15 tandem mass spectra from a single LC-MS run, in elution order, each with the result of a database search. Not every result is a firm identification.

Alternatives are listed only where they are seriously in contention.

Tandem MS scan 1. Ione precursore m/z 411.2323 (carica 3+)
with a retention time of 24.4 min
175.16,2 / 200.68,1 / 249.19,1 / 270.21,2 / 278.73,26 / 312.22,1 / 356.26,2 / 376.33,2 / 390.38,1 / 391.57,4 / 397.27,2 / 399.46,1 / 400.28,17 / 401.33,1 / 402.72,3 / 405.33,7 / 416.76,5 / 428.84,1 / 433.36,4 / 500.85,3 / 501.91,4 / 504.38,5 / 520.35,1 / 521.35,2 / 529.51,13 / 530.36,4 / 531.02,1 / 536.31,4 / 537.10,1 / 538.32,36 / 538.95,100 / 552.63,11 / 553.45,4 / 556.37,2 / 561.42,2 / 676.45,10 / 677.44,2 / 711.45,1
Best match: (tmtpro)-AGAGDRPAGR, very high
Formula: C44[13C]7H87N17[15N]2O16; Theoretical neutral mass: 1230.6754 Da; Mass error: -0.2 ppm; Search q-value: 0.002; Organism: Streptomyces venezuelae; Order not fixed by the main ion series: A1-G2, P7-A8
What each peak is:
m/z 278.73: y5++
m/z 400.28: y4+
m/z 529.51: b9++
m/z 676.45: b5+
m/z 416.76: b6++
m/z 504.38: b3+
m/z 433.36: b2+
m/z 500.85: b8++
m/z 556.37: y5+
m/z 677.44: b5+ 13C
m/z 561.42: b4+
m/z 401.33: y4+ 13C

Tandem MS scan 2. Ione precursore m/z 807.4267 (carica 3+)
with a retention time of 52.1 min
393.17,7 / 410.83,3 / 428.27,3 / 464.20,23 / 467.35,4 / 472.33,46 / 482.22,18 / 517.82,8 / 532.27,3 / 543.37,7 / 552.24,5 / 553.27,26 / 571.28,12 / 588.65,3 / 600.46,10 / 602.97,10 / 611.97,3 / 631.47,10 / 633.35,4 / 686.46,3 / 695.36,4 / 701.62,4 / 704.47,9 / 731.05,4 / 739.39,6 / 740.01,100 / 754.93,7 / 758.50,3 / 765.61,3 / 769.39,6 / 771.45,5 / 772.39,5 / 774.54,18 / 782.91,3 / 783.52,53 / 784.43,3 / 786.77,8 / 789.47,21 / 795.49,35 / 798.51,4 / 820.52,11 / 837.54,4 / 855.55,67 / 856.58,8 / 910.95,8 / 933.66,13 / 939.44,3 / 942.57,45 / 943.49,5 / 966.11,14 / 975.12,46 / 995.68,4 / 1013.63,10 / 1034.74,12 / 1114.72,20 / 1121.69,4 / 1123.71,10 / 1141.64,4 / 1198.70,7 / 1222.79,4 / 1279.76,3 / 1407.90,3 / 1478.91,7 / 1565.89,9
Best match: (tmtpro)-SQGGSVLTSTAQTATGS(-h2o)GAPTVR, very low; or (tmtpro)-SQGGSVLTSTAQT(-h2o)ATGSGAPTVR, very low; or (tmtpro)-SQGGSVLTSTAQTAT(-h2o)GSGAPTVR, very low
The site of the modification is ambiguous.
What each peak is for the leading candidate:
m/z 975.12: b19++
m/z 472.33: y4+
m/z 1114.72: b22-H2O++
m/z 966.11: b19-H2O++
m/z 933.66: b7+
m/z 1034.74: b8+
m/z 820.52: b6+
m/z 600.46: y6+
m/z 1123.71: b22++
m/z 704.47: b5-NH3+
m/z 1565.89: a14+
m/z 517.82: b8++
m/z 543.37: y5+
m/z 1198.70: y13+
m/z 1121.69: b9+
m/z 1222.79: b10+

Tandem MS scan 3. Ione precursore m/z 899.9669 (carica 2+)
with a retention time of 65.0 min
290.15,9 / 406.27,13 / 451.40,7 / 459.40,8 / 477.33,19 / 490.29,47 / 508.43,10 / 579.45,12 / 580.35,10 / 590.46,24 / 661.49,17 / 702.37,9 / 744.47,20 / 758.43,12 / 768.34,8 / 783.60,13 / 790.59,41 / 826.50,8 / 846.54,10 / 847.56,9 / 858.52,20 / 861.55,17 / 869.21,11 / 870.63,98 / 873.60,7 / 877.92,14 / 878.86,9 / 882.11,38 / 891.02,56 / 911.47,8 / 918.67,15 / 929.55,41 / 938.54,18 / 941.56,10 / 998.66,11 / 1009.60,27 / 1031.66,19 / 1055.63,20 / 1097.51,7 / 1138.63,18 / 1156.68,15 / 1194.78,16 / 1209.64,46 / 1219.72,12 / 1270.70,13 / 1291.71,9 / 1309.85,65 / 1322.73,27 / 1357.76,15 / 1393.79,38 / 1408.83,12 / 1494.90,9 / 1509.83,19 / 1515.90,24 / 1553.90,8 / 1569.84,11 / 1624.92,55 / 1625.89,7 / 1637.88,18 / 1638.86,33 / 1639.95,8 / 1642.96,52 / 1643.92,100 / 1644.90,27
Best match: (tmtpro)-TALAEAGLYDAEDR, high
Formula: C71[13C]7H124N18[15N]2O28; Theoretical neutral mass: 1797.9069 Da; Mass error: +6.8 ppm; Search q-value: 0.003; Organism: Streptomyces venezuelae; Order not fixed by the main ion series: A11-E12
What each peak is:
m/z 1309.85: b10+
m/z 891.02: precursor-H2O++
m/z 1624.92: b13+
m/z 490.29: y4+
m/z 1209.64: y11+
m/z 790.59: b5+
m/z 1393.79: y13+
m/z 1009.60: y9+
m/z 1322.73: y12+
m/z 590.46: b3+
m/z 477.33: b2+
m/z 1031.66: b8+
m/z 1509.83: b12+
m/z 1138.63: y10+
m/z 938.54: y8+
m/z 661.49: b4+
m/z 861.55: b6+
m/z 1194.78: b9+
m/z 918.67: b7+
m/z 406.27: b1+
m/z 1291.71: b10-H2O+
m/z 290.15: y2+
m/z 768.34: y6+
m/z 459.40: b2-H2O+
m/z 1625.89: b13+ 13C

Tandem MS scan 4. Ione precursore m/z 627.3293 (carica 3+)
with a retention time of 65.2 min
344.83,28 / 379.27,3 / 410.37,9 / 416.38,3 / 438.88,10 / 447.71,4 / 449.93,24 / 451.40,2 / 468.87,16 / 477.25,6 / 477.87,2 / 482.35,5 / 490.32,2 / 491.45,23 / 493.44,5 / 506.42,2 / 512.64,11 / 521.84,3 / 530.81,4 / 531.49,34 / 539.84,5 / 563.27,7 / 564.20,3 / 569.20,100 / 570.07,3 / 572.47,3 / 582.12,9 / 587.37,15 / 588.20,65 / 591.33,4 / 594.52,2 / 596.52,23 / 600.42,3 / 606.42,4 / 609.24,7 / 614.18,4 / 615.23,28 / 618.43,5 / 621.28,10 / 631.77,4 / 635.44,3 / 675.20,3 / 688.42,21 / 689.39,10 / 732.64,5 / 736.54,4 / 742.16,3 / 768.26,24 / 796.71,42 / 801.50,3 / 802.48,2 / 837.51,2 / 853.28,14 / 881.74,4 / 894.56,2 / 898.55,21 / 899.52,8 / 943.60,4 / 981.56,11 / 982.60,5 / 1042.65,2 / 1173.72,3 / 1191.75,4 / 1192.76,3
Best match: (tmtpro)-C(cam)VATTGSPLPPDGFR with an M+1 precursor, very high
Formula: C76[13C]7H132N20[15N]2O25S; Theoretical neutral mass: 1877.9630 Da; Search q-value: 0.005; Order not fixed by the main ion series: C1-A3, P11-D12, G13-F14
What each peak is:
m/z 344.83: y6++
m/z 449.93: y8++
m/z 491.45: b7++
m/z 596.52: b9++
m/z 688.42: y6+
m/z 898.55: y8+
m/z 587.37: b9-H2O++
m/z 853.28: b14++
m/z 981.56: b7+
m/z 689.39: y6+ 13C
m/z 621.28: precursor-H2O+++
m/z 899.52: y8+ 13C
m/z 477.25: y4-NH3+
m/z 539.84: b8++
m/z 493.44: y9++
m/z 982.60: b7+ 13C
m/z 1191.75: b9+
m/z 736.54: b4+
m/z 591.33: y5+
m/z 801.50: y7+
m/z 572.47: y11++
m/z 521.84: y10++
m/z 1173.72: b9-H2O+
m/z 1192.76: b9+ 13C
m/z 635.44: b3+
m/z 379.27: y3+
m/z 837.51: b5+
m/z 1042.65: y10+
m/z 802.48: y7+ 13C
m/z 894.56: b6+

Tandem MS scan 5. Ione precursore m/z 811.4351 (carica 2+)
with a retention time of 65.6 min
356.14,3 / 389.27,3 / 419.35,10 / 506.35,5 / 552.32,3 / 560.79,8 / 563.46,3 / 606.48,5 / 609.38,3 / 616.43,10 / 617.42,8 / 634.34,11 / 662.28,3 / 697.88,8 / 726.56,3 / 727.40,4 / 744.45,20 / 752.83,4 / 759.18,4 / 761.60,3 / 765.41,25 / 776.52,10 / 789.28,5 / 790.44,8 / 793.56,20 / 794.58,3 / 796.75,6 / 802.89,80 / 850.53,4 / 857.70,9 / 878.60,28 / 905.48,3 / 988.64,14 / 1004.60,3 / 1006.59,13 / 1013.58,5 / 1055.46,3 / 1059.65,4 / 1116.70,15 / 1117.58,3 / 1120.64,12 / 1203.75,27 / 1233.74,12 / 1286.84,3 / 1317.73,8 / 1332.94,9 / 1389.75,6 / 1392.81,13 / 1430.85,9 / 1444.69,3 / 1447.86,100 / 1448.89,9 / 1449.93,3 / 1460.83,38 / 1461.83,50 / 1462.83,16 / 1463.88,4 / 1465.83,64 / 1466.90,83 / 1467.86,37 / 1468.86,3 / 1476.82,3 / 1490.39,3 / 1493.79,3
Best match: (tmtpro)-NSGAMIQNIVDR, very high
Formula: C61[13C]7H117N19[15N]2O22S; Theoretical neutral mass: 1620.8578 Da; Mass error: -1.3 ppm; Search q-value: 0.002; Organism: Streptomyces venezuelae; Order not fixed by the main ion series: none
What each peak is:
m/z 1447.86: b11+
m/z 802.89: precursor-H2O++
m/z 878.60: b6+
m/z 1203.75: y11+
m/z 765.41: b5+
m/z 744.45: y6+
m/z 1116.70: y10+
m/z 988.64: y8+
m/z 1006.59: b7+
m/z 1233.74: b9+
m/z 1120.64: b8+
m/z 634.34: b4+
m/z 616.43: y5+ or b4-H2O+
m/z 419.35: b1+
m/z 1448.89: b11+ 13C
m/z 857.70: y7+
m/z 1430.85: b11-NH3+
m/z 1332.94: b10+
m/z 506.35: b2+
m/z 606.48: a4+
m/z 727.40: y6-NH3+
m/z 1059.65: y9+
m/z 850.53: a6+
m/z 726.56: y6-H2O+
m/z 389.27: y3+
m/z 563.46: b3+
m/z 1117.58: y10+ 13C

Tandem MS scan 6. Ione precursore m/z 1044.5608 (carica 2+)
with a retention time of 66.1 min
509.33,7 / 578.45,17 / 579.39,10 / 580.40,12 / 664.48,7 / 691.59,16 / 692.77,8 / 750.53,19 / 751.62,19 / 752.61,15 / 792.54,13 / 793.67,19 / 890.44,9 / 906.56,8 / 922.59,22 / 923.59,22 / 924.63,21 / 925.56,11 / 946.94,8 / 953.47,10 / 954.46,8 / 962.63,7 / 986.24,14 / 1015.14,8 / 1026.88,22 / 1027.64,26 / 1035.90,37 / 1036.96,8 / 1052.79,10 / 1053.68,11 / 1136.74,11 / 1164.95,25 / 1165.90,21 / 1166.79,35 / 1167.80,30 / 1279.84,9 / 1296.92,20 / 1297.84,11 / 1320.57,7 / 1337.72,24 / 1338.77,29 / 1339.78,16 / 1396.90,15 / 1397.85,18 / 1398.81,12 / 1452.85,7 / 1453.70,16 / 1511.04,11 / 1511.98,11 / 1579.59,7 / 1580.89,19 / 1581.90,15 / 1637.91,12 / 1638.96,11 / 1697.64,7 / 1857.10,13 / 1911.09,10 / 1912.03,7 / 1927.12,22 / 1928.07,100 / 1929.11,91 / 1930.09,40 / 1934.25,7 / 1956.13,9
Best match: (tmtpro)-SGEITC(cam)VLGDNGAGK(tmtpro) with an M+2 precursor, moderate
What each peak is:
m/z 1035.90: y8+
m/z 1164.95: b8+
m/z 922.59: y7+
m/z 1165.90: b8+ 13C
m/z 750.53: y5+
m/z 578.45: b3+
m/z 691.59: b4+
m/z 792.54: b5+
m/z 1637.91: y13+
m/z 1638.96: y13+ 13C
m/z 1136.74: a8+
m/z 692.77: b4+ 13C
m/z 1036.96: y8+ 13C
m/z 509.33: y8-H2O++

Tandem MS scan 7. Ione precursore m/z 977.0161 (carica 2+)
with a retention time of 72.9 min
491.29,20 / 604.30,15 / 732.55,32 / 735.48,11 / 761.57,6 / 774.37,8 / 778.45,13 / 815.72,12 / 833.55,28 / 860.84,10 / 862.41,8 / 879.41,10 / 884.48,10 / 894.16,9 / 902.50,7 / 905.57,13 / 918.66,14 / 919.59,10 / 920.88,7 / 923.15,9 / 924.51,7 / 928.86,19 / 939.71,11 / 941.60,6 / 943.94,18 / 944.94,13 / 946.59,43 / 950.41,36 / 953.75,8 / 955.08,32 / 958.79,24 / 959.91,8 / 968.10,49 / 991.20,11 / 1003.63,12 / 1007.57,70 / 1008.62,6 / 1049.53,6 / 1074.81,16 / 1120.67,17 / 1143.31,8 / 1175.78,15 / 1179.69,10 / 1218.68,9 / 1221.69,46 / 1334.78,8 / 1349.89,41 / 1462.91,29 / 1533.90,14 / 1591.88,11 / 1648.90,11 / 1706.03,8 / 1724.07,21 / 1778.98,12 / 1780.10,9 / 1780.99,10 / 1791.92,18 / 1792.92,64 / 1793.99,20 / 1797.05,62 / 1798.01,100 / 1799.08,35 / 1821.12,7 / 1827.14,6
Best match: (tmtpro)-GELQTIGATTLD(-h2o)EYR, very low; or (tmtpro)-GELQTIGATT(-h2o)LDEYR, very low; or (tmtpro)-GELQTIGATTLDE(-h2o)YR, very low
The site of the modification is ambiguous.
What each peak is for the leading candidate:
m/z 1007.57: y9+
m/z 968.10: precursor-H2O++
m/z 1221.69: y11+
m/z 946.59: b6+
m/z 1349.89: y12+
m/z 950.41: y8+
m/z 732.55: b4+
m/z 1462.91: y13+
m/z 833.55: b5+
m/z 491.29: b2+
m/z 1120.67: y10+
m/z 1074.81: b8+
m/z 1175.78: b9+
m/z 604.30: b3+
m/z 918.66: a6+
m/z 778.45: y6+
m/z 1778.98: b14+
m/z 1003.63: b7+
m/z 815.72: b5-H2O+
m/z 1591.88: y14+
m/z 879.41: y7+
m/z 1780.10: b14+ 13C
m/z 862.41: y7-NH3+
m/z 761.57: y6-NH3+
m/z 1008.62: y9+ 13C

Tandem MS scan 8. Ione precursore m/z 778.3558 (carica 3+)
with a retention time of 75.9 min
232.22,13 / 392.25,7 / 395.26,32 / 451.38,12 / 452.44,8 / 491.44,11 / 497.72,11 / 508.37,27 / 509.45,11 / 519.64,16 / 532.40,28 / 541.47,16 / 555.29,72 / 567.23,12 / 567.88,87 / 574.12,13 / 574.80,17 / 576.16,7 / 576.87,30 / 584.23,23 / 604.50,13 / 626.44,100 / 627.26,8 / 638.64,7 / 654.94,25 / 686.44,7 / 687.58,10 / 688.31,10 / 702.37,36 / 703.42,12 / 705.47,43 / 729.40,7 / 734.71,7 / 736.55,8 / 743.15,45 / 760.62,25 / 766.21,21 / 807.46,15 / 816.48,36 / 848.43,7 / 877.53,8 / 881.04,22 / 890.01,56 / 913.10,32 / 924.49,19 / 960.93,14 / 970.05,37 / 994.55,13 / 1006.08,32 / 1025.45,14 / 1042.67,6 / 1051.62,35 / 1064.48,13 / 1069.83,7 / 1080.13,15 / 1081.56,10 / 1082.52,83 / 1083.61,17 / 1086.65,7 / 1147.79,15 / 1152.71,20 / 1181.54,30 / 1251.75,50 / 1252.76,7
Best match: (tmtpro)-SVLTC(cam)ESAVGTC(triox)AFC(cam)YGR, high
Formula: C90[13C]7H154N24[15N]2O34S3; Theoretical neutral mass: 2332.0458 Da; Mass error: -0.1 ppm; Organism: Streptomyces venezuelae; Order not fixed by the main ion series: T4-C5, C12-A13
What each peak is:
m/z 626.44: b9++
m/z 1082.52: y9+
m/z 555.29: y4+
m/z 890.01: b14++
m/z 1251.75: b9+
m/z 705.47: b4+ or b11++
m/z 970.05: b15++
m/z 816.48: b13++
m/z 702.37: y5+
m/z 1051.62: b16++
m/z 913.10: y16-H2O++
m/z 395.26: y3+
m/z 576.87: b8++
m/z 1181.54: y10+
m/z 654.94: b10++
m/z 881.04: b14-H2O++
m/z 1152.71: b8+
m/z 924.49: y7+
m/z 1083.61: y9+ 13C
m/z 541.47: b7++ or y9++
m/z 1080.13: b17++
m/z 807.46: b13-H2O++
m/z 1025.45: y8+
m/z 232.22: y2+
m/z 1064.48: y9-H2O+
m/z 994.55: b6+
m/z 604.50: b3+
m/z 703.42: y5+ 13C
m/z 491.44: b2+
m/z 1081.56: b7+
m/z 687.58: b4-H2O+
m/z 1252.76: b9+ 13C
m/z 392.25: b1+
m/z 734.71: y13++
m/z 1042.67: b16-H2O++

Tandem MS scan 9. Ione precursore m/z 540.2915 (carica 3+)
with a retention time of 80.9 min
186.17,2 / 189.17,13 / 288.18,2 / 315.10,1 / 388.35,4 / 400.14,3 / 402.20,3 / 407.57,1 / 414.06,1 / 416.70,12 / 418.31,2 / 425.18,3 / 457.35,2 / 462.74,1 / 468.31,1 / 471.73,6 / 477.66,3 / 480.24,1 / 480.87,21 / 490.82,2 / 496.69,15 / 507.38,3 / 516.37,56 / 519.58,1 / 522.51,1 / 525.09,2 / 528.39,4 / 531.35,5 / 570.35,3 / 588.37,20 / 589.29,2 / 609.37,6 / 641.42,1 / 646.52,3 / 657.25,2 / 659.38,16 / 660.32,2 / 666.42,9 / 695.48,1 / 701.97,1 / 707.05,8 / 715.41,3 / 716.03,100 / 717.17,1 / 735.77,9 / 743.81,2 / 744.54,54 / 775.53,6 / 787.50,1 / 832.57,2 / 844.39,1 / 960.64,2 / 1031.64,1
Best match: (tmtpro)-LLDEGQAGENVGL, high
Formula: C63[13C]7H116N16[15N]2O25; Theoretical neutral mass: 1617.8535 Da; Mass error: -0.5 ppm; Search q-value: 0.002; Organism: Streptomyces venezuelae; Order not fixed by the main ion series: L1-D3, G8-E9
What each peak is:
m/z 716.03: b11++
m/z 516.37: b7++
m/z 744.54: b12++
m/z 480.87: b6++
m/z 588.37: y6+
m/z 659.38: y7+
m/z 189.17: y2+
m/z 416.70: b5++
m/z 735.77: b12-H2O++
m/z 666.42: b10++
m/z 707.05: b11-H2O++
m/z 471.73: b6-H2O++
m/z 775.53: b4+
m/z 609.37: b9++
m/z 646.52: b3+
m/z 507.38: b7-H2O++
m/z 402.20: y4+
m/z 570.35: y6-H2O+
m/z 832.57: b5+
m/z 589.29: y6+ 13C
m/z 660.32: y7+ 13C
m/z 1031.64: b7+

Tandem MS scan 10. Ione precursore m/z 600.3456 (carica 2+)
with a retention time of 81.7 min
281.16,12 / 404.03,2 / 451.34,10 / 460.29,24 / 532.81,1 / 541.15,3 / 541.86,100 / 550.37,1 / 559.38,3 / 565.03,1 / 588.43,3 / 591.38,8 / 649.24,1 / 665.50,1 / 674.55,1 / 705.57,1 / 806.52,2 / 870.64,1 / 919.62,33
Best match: (tmtpro)-ISAETLYV, high
Formula: C49[13C]7H91N9[15N]2O17; Theoretical neutral mass: 1198.6770 Da; Mass error: -0.3 ppm; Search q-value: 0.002; Order not fixed by the main ion series: I1-T5, Y7-V8
What each peak is:
m/z 919.62: b6+
m/z 281.16: y2+
m/z 591.38: precursor-H2O++
m/z 559.38: b3-NH3+
m/z 806.52: b5+

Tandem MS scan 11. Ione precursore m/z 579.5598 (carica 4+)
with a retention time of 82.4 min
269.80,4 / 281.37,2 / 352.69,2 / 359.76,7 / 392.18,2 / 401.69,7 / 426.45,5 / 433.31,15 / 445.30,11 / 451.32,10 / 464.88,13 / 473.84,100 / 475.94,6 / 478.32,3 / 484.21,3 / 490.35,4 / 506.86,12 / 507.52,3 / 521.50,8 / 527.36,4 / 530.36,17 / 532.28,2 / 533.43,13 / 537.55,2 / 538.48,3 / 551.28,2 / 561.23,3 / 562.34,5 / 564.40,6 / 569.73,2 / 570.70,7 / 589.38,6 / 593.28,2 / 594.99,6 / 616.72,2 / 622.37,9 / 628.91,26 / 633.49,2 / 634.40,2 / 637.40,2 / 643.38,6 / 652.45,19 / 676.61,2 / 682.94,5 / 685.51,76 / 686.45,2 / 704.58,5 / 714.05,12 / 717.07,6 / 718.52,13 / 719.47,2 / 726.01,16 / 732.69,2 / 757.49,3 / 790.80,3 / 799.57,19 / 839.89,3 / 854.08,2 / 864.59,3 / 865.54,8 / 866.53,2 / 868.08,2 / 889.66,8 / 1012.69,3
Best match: (tmtpro)-ANVEFFDELGS(-h2o)PGGASK(tmtpro), very low; or (tmtpro)-ANVEFFDELGSPGGAS(-h2o)K(tmtpro), very low
The site of the modification is ambiguous.
What each peak is for the leading candidate:
m/z 473.84: y8++
m/z 685.51: b9++
m/z 628.91: b8++
m/z 799.57: y13++
m/z 652.45: y11++
m/z 530.36: y9++
m/z 726.01: y12++
m/z 433.31: y1-H2O+ or b5++
m/z 718.52: b4+
m/z 464.88: y8-H2O++
m/z 714.05: b10++
m/z 506.86: b6++
m/z 445.30: y7++
m/z 451.32: y1+
m/z 889.66: y7+ or b15++
m/z 865.54: b5+
m/z 594.99: y10++
m/z 589.38: b3+
m/z 490.35: b2+
m/z 538.48: y2+
m/z 1012.69: b6+
m/z 854.08: b14++
m/z 719.47: b4+ 13C
m/z 866.53: b5+ 13C

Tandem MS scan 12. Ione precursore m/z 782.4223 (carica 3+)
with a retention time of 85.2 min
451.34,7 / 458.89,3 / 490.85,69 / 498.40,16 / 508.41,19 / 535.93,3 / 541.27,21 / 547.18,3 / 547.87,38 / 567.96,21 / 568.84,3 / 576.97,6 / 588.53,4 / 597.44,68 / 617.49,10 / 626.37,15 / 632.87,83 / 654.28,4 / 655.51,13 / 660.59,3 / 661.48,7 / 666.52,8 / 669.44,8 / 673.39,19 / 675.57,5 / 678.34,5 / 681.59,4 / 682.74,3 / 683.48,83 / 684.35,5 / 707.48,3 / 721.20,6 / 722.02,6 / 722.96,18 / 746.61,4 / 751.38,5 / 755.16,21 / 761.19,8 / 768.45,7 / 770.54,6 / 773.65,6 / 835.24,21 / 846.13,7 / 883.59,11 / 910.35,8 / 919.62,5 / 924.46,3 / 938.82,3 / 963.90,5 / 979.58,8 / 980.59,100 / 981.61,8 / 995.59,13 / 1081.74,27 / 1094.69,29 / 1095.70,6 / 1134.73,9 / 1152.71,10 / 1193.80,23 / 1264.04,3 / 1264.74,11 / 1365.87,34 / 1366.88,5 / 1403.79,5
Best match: (tmtpro)-LN(deam)EFDAVVATPDLM(ox)GK(tmtpro), moderate
What each peak is:
m/z 980.59: y6+
m/z 632.87: b9++
m/z 683.48: b10++
m/z 490.85: y6++
m/z 597.44: b8++
m/z 547.87: b7++
m/z 1365.87: b10+
m/z 1094.69: b7+
m/z 1081.74: y7+
m/z 1193.80: b8+
m/z 567.96: y8-H2O++
m/z 508.41: y2+
m/z 722.96: b11-H2O++
m/z 498.40: b6++
m/z 626.37: y9++
m/z 995.59: b6+
m/z 655.51: y3+
m/z 1264.74: b9+
m/z 883.59: y5+
m/z 617.49: y9-H2O++
m/z 1152.71: y8+
m/z 1134.73: y8-H2O+
m/z 981.61: y6+ 13C
m/z 768.45: y4+
m/z 451.34: y1+
m/z 846.13: b13++
m/z 1095.70: b7+ 13C
m/z 576.97: y8++
m/z 919.62: b14++
m/z 1366.88: b10+ 13C
m/z 588.53: b8-H2O++
m/z 924.46: b5+

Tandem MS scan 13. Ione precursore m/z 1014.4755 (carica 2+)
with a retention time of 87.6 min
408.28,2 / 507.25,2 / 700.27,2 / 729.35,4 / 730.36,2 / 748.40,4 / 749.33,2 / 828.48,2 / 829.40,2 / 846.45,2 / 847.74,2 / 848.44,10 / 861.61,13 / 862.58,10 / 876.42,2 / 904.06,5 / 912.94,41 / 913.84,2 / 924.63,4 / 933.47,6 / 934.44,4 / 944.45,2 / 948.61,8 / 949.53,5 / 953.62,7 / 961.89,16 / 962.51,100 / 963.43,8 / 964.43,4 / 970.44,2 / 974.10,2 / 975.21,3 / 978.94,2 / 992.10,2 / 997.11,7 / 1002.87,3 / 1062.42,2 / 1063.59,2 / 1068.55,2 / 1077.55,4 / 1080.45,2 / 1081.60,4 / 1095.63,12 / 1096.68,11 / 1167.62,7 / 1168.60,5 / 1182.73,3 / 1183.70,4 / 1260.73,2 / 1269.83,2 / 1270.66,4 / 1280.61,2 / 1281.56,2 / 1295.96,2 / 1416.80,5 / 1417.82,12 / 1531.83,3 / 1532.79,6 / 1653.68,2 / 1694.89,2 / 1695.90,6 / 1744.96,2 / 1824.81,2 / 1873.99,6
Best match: (tmtpro)-AEDGALSFSSFDYEVS, high
Formula: C84[13C]7H131N17[15N]2O33; Theoretical neutral mass: 2026.9332 Da; Mass error: +1.6 ppm; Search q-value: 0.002; Organism: Streptomyces venezuelae; Order not fixed by the main ion series: A1-A5, S10-F11, E14-S16
What each peak is:
m/z 861.61: b6+
m/z 1095.63: b8+
m/z 1096.68: b8+ 13C
m/z 948.61: b7+
m/z 1167.62: y10+
m/z 933.47: y8+
m/z 1416.80: b11+
m/z 949.53: b7+ 13C
m/z 1168.60: y10+ 13C
m/z 1077.55: b8-H2O+
m/z 934.44: y8+ 13C
m/z 748.40: b5+
m/z 1531.83: b12+
m/z 1182.73: b9+
m/z 829.40: y7-NH3+
m/z 1280.61: y11+
m/z 1080.45: y9+
m/z 1281.56: y11+ 13C
m/z 1694.89: b13+
m/z 828.48: y7-H2O+
m/z 846.45: y7+

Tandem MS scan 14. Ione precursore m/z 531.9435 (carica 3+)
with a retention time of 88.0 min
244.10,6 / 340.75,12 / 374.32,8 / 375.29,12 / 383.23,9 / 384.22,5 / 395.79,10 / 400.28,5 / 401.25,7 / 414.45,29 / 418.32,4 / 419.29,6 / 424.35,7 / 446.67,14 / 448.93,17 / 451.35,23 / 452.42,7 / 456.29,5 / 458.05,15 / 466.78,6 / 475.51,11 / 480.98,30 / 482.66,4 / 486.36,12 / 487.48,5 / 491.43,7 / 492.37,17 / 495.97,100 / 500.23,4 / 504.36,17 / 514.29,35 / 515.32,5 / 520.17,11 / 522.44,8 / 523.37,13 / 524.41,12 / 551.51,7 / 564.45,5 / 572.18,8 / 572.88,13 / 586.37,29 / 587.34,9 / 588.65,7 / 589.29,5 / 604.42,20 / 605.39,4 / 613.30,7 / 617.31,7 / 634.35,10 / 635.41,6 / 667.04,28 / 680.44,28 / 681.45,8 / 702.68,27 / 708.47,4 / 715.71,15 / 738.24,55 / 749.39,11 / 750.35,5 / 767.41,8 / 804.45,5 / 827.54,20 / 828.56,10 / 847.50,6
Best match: (tmtpro)-FVEFYGEGVAAT, high
Formula: C69[13C]7H109N13[15N]2O22; Theoretical neutral mass: 1592.8047 Da; Mass error: +2.5 ppm; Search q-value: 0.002; Organism: Streptomyces venezuelae; Order not fixed by the main ion series: F1-V2, G6-E7, G8-V9
What each peak is:
m/z 495.97: b5++
m/z 738.24: b11++
m/z 667.04: b9++
m/z 680.44: b3+
m/z 702.68: b10++
m/z 827.54: b4+
m/z 604.42: y7+
m/z 523.37: a2+
m/z 828.56: b4+ 13C
m/z 767.41: y8+
m/z 681.45: b3+ 13C
m/z 424.35: a1+
m/z 551.51: b2+
m/z 244.10: y3-H2O+
m/z 400.28: y5-H2O+
m/z 418.32: y5+
m/z 605.39: y7+ 13C

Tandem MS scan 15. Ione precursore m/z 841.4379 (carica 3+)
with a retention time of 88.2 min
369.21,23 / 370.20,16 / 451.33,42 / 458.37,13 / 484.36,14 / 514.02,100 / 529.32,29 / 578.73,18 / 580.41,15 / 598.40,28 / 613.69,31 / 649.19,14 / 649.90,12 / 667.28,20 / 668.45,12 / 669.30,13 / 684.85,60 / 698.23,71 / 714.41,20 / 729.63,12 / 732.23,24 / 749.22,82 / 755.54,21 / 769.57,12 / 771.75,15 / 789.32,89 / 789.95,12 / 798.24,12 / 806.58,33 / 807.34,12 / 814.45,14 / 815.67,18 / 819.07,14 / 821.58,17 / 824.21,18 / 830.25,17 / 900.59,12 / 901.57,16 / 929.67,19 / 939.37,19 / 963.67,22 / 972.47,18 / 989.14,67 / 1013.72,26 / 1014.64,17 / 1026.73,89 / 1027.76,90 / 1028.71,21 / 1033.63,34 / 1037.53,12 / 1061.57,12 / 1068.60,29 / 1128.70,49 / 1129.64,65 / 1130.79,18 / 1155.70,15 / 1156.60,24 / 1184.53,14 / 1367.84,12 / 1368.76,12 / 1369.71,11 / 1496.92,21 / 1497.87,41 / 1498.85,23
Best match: (tmtpro)-E(-h2o)QGLWLDPAAEPDFSEK(tmtpro), moderate
What each peak is:
m/z 514.02: y6++
m/z 1027.76: b16-H2O++
m/z 1026.73: y6+
m/z 749.22: b11++
m/z 698.23: y10++
m/z 684.85: b10++
m/z 1128.70: b7+
m/z 451.33: y1+
m/z 613.69: b8++
m/z 1013.72: b6+
m/z 1496.92: b11+
m/z 755.54: y11++
m/z 714.41: b4+
m/z 929.67: y5+
m/z 1014.64: b6+ 13C
m/z 580.41: y2+
m/z 1155.70: y7+
m/z 649.19: b9++
m/z 814.45: y4+
m/z 1367.84: b10+
m/z 900.59: b5+
m/z 1368.76: b10+ 13C

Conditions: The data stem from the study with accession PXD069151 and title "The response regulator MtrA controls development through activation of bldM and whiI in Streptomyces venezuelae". The origin of the sample is Streptomyces venezuelae. The study asks how the response regulator MtrA controls development in Streptomyces venezuelae, whose deletion mutant is bald on R2YE but sporulates on MYM agar. Wild-type and mtrA deletion strains were grown on MYM or R2YE (without glucose) agar and compared by TMT-multiplexed proteomics. Conditions of this sample: strain: NRRL B-65442; material: mycelium from agar colonies; time: 5 days; mixed channels: wild type and mtrA deletion, each on MYM agar and R2YE agar; genome: NZ_CP018074.1. Proteins were proteolysed with trypsin. Instrument = Orbitrap Eclipse; fragmentation = CID. Fragment masses are of low resolution, good to about 0.5 m/z.